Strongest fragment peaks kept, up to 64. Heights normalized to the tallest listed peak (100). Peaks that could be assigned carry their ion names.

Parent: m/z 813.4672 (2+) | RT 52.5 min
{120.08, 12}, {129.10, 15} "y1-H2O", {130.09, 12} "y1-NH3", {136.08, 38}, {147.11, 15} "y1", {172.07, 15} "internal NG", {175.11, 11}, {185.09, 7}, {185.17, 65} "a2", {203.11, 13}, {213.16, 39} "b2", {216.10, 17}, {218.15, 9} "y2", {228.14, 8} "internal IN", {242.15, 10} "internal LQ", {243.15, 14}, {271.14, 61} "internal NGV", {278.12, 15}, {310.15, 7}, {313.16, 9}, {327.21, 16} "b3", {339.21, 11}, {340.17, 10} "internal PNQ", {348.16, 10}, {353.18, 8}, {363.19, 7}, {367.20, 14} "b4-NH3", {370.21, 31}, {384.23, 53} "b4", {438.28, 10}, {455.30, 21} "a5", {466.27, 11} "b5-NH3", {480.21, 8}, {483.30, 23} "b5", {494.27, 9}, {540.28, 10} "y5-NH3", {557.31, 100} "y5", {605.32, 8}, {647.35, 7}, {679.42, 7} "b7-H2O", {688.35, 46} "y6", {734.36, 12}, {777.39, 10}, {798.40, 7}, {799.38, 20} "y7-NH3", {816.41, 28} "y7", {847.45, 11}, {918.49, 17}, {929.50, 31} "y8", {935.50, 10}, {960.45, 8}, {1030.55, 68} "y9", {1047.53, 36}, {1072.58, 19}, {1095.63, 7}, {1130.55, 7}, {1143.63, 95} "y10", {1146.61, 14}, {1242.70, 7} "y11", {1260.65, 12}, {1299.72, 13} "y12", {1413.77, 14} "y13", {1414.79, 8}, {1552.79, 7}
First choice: VINGVLTLQMPNQAK
Reliability: 99%
Lower-ranked matches: none close
Elemental formula: C71H124N20O21S | Precursor mass error: +14.0 ppm | Matched intensity: 66% | Bonds covered: 11 of 14 | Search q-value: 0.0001 | Organism: Leuconostoc gasicomitatum | Residues whose order the peaks leave open: V1-I2, P11-Q13

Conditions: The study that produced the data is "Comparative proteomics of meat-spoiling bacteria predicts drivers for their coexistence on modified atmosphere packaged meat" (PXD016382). The sample: material: bacterial cells; medium: meat simulation medium; time: exponential growth phase. Protease used: trypsin. Data were collected with HCD fragmentation on Q Exactive HF-X.